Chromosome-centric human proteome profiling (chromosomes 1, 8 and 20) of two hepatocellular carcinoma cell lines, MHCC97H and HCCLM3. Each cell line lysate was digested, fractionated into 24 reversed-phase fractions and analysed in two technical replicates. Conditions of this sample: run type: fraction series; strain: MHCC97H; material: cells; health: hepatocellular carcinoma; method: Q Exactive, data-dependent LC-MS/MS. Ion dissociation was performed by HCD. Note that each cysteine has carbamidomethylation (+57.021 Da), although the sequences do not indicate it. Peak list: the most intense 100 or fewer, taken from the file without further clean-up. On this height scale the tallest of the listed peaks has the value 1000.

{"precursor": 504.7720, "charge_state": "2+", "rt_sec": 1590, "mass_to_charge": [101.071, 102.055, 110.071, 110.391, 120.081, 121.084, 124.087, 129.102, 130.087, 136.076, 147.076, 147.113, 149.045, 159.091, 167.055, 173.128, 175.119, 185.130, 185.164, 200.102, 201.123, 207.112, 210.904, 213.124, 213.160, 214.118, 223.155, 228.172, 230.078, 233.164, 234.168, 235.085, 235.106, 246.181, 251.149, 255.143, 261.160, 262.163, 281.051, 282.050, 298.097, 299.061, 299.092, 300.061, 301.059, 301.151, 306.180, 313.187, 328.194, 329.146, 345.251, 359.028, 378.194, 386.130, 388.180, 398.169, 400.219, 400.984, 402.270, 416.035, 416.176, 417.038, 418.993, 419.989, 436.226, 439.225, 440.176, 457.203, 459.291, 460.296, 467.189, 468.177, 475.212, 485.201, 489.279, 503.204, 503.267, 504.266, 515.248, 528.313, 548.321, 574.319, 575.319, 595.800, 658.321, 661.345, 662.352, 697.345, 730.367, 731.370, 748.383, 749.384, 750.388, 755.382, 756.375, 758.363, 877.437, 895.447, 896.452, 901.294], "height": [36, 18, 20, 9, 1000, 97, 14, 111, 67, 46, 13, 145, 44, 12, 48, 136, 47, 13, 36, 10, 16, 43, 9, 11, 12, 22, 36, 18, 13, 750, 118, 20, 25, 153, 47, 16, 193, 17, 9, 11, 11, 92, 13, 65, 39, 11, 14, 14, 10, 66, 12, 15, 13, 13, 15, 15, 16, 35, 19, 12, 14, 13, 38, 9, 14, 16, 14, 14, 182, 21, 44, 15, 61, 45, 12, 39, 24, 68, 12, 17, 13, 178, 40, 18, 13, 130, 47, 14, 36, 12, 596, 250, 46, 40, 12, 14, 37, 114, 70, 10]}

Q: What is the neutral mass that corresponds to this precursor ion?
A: Neutral mass: 1007.529 Da; formula: (m/z − 1.00728) × 2.

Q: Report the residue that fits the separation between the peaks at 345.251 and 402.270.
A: The gap equals 57.019 and corresponds to glycine (G), which has a residue mass of 57.021.

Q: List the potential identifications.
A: LFSSN[Deamidated]GGVVK [very high]

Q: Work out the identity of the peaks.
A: [(120.081, "immonium F"), (121.084, "immonium F isotope"), (129.102, "y1-H2O"), (130.087, "y1-NH3"), (147.113, "y1"), (207.112, "int(FS-CO)"), (214.118, "int(GGV)"), (228.172, "y2-H2O"), (230.078, "int(N[Deamidated]GG)"), (233.164, "a2"), (234.168, "a2 isotope"), (235.106, "int(FS)"), (246.181, "y2"), (261.160, "b2"), (262.163, "b2 isotope"), (313.187, "int(GGVV)"), (329.146, "int(N[Deamidated]GGV)"), (345.251, "y3"), (402.270, "y4"), (439.225, "y9-H2O++"), (459.291, "y5"), (460.296, "y5 isotope"), (574.319, "y6"), (575.319, "y6 isotope"), (661.345, "y7"), (662.352, "y7 isotope"), (730.367, "y8-H2O"), (731.370, "y8-H2O isotope"), (748.383, "y8"), (749.384, "y8 isotope"), (750.388, "y8 2nd isotope"), (877.437, "y9-H2O"), (895.447, "y9"), (896.452, "y9 isotope")]

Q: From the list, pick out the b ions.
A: b2.